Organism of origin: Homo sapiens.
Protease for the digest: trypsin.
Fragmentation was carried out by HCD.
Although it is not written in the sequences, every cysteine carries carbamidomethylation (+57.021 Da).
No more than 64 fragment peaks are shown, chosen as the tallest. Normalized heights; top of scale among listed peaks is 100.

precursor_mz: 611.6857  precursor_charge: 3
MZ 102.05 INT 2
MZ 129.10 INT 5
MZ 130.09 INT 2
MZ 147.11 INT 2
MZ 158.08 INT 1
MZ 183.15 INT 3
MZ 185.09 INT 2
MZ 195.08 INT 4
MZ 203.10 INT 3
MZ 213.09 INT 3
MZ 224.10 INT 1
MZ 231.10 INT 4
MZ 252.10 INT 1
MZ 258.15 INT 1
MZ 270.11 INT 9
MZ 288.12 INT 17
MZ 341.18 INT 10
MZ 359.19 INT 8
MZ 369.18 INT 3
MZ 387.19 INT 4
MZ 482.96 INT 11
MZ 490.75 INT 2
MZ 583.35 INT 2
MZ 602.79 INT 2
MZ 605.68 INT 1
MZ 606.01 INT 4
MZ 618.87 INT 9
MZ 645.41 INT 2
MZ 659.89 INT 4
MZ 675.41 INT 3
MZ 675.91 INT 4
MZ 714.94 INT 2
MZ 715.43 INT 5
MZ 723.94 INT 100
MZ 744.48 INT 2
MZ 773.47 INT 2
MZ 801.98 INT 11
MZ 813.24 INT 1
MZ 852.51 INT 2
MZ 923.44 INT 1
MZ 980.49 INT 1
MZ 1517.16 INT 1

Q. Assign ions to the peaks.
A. [(102.05, "a_1"), (129.10, "y_1-H2O"), (130.09, "y_1-NH3"), (147.11, "y_1"), (203.10, "a_2"), (213.09, "b_2-H2O"), (231.10, "b_2"), (258.15, "int. TGV"), (270.11, "b_3-H2O"), (288.12, "b_3"), (359.19, "a_4"), (369.18, "b_4-H2O"), (387.19, "b_4"), (583.35, "y_11²⁺"), (605.68, "parent-H2O³⁺"), (606.01, "parent-NH3³⁺"), (618.87, "y_12²⁺"), (645.41, "y_6"), (675.41, "y_13²⁺"), (714.94, "y_14-H2O²⁺"), (715.43, "y_14-NH3²⁺"), (723.94, "y_14²⁺"), (744.48, "y_7"), (773.47, "y_15²⁺"), (801.98, "y_16²⁺"), (852.51, "y_17²⁺")]

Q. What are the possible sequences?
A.
- ETGVPIAGRHAVVVGRSK (confidence 99%)

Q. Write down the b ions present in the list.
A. b2, b3 and b4.

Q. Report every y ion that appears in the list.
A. y1, y6, y7, y11, y12, y13, y14, y15, y16 and y17.

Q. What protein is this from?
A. C-1-tetrahydrofolate synthase, cytoplasmic (MTHFD1, P11586), residues 158 to 175.

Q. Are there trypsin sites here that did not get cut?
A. 2, C-terminal to R9 and R16.